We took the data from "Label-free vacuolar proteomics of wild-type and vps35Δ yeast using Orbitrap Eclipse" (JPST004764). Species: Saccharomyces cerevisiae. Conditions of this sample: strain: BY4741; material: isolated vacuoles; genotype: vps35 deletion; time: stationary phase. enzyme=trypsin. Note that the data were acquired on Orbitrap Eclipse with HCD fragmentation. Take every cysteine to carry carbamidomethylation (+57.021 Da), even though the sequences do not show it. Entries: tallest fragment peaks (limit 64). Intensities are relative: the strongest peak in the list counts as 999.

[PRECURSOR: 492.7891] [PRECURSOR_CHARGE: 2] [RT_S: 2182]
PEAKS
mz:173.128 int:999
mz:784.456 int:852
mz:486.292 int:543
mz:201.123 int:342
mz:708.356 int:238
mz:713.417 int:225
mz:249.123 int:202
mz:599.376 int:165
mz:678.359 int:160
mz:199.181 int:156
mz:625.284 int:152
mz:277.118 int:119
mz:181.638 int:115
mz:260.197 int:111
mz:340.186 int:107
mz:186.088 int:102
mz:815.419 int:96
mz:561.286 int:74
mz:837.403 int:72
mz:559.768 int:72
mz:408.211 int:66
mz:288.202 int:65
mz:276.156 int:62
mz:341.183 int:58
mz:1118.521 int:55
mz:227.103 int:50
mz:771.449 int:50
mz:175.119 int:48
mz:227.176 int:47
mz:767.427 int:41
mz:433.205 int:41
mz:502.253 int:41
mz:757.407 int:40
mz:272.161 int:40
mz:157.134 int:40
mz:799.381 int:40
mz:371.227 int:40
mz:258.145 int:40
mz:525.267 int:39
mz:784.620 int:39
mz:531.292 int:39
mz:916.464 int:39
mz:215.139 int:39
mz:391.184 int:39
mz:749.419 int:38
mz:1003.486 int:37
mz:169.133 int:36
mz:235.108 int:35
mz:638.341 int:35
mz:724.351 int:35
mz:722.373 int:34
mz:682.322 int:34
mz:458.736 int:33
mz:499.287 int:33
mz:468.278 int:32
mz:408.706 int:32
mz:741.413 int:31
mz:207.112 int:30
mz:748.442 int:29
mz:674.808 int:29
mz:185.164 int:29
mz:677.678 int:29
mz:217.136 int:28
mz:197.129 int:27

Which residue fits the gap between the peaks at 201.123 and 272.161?
That is a gap of 71.038, so it matches alanine (A) (residue mass 71.037).

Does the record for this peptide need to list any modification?
The answer is no.

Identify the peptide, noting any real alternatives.
SLANLPELK - secure

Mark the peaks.
173.13 -> a2, 186.09 -> int AN, 201.12 -> b2, 227.10 -> int PE, 260.20 -> y2, 272.16 -> b3, 340.19 -> int LPE, 371.23 -> y3-H2O, 468.28 -> y4-H2O, 486.29 -> y4, 499.29 -> b5, 599.38 -> y5, 708.36 -> b7-NH3, 713.42 -> y6, 767.43 -> y7-NH3, 784.46 -> y7

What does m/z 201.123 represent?
The ion b2 accounts for m/z 201.123: the first 2 residues (SL), charge 1+.